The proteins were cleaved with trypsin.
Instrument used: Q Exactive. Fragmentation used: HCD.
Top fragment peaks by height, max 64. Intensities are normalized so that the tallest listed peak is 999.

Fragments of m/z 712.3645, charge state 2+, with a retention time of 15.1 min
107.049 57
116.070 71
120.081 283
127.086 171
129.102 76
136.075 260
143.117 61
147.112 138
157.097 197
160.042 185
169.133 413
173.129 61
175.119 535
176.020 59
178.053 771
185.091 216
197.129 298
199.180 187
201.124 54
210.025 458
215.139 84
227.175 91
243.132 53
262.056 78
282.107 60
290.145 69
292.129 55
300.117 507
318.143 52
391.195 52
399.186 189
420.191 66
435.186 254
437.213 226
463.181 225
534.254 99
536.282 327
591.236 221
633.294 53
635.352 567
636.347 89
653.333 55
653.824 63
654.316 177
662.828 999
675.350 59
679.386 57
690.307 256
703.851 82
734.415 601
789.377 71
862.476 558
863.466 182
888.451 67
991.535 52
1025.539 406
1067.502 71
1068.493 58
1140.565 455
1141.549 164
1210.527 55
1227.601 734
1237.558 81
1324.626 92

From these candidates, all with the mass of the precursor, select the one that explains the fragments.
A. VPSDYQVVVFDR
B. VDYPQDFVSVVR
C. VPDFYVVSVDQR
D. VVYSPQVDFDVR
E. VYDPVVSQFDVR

Choose A, VPSDYQVVVFDR.

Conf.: 99%
Annotation: immonium F at 120.081, immonium Y at 136.075, internal PS-28 at 157.097, a(2) at 169.133, y(1) at 175.119, internal PS at 185.091, b(2) at 197.129, internal PSD-18 at 282.107, y(2) at 290.145, internal YQ at 292.129, internal PSD at 300.117, internal YQV at 391.195, b(4) at 399.186, y(3)-17 at 420.191, y(3) at 437.213, internal PSDY at 463.181, y(4) at 536.282, internal PSDYQ at 591.236, y(5) at 635.352, y(11)-18^2+ at 653.824, y(11)-17^2+ at 654.316, y(11)^2+ at 662.828, b(6) at 690.307, precursor-17^2+ at 703.851, y(6) at 734.415, b(7) at 789.377, y(7) at 862.476, b(8) at 888.451, y(8) at 1025.539, y(9) at 1140.565, y(10) at 1227.601